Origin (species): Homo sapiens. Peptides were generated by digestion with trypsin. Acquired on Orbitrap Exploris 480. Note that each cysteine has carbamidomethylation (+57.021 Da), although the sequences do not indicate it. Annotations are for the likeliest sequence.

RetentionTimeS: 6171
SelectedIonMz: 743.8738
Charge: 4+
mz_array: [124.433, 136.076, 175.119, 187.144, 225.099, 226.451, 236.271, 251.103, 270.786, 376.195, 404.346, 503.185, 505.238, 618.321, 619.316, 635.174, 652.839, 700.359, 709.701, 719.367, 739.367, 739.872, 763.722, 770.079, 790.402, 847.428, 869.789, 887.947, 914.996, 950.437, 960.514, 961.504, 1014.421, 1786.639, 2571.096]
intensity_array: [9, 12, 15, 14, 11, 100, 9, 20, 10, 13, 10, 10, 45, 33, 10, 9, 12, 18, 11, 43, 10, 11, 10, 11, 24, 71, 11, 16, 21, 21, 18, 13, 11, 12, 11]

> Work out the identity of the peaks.
136.076 (immonium Y), 175.119 (y1), 225.099 (internal-SH), 251.103 (a2), 376.195 (y3), 503.185 (b4), 505.238 (y4), 618.321 (y5), 719.367 (y6), 739.367 (precursor-H2O^4+), 790.402 (y7), 847.428 (y8), 869.789 (y22^3+), 914.996 (y16^2+), 950.437 (b15^2+), 960.514 (y9)

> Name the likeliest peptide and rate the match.
1. DYSHYYTTIQDLRDKILGATIENSR [99%]

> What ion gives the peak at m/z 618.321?
m/z 618.321 is labelled y5, which refers to the last 5 residues (IENSR), charge 1+.